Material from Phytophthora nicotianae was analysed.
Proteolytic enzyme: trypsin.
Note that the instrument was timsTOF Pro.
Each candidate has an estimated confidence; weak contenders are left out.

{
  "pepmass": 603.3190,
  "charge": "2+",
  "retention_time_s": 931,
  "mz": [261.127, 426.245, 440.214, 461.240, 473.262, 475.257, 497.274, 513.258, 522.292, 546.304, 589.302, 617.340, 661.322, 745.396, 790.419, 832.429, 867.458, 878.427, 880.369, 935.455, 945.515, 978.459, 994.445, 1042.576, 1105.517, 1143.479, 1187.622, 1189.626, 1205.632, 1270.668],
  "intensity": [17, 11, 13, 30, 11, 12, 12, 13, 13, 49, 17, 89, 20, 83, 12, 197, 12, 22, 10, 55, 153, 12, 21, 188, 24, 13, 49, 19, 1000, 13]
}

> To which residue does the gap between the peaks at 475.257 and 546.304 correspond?
Between the peaks lies a gap of 71.047, matching alanine (A), for which the residue mass is 71.037.

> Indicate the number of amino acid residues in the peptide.
It contains 12 residues.

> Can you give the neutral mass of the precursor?
It comes to 1204.623 Da, via (m/z − 1.00728) × 2.

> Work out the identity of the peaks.
475.257 is y5 | 546.304 is y6 | 617.340 is y7 | 745.396 is y8 | 832.429 is y9 | 945.515 is y10 | 473.262 is y10 2+ | 1042.576 is y11 | 261.127 is b2 | 461.240 is b4 | 589.302 is b5 | 1205.632 is prec | 497.274 is internal-PLSQA

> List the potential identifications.
YPLSQAAAAASR
Probability correct: 99%

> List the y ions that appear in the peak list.
y5, y6, y7, y8, y9, y10 and y11.

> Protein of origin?
Manganese-dependent ADP-ribose/CDP-alcohol diphosphatase (AM588_10006760, A0A0W8DMM1), residues 153 to 164 (not unique: other genes encoding it, 2).